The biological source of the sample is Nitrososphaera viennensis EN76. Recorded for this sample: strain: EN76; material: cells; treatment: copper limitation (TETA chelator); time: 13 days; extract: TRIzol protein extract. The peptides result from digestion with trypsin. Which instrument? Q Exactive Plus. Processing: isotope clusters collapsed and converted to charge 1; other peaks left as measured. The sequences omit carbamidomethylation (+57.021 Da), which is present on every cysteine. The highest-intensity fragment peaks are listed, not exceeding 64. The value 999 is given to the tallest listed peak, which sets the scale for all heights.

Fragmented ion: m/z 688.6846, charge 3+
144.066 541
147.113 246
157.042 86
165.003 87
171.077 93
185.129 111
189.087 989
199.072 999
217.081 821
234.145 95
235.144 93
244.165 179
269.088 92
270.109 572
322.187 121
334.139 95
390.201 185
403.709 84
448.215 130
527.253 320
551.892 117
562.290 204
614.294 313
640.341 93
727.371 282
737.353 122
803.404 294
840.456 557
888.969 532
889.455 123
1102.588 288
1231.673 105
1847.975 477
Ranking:
1) DTAFDNGIKYVLLSHNEK (99%)
Monoisotopic mass: 2063.0324 Da | Error: -0.2 ppm | Intensity explained: 71% | Backbone bonds with an ion: 9 of 17 | Protein: aspartate-semialdehyde dehydrogenase (asd, A0A060HJF8) | Organism: Nitrososphaera viennensis
Peak identities: 147.113 = y1, 189.087 = a2, 199.072 = b2-H2O, 217.081 = b2, 270.109 = b3-H2O, 334.139 = int AFD, 390.201 = y3, 527.253 = y4, 614.294 = y5, 727.371 = y6, 840.456 = y7, 888.969 = y15++, 1102.588 = y9, 1847.975 = y16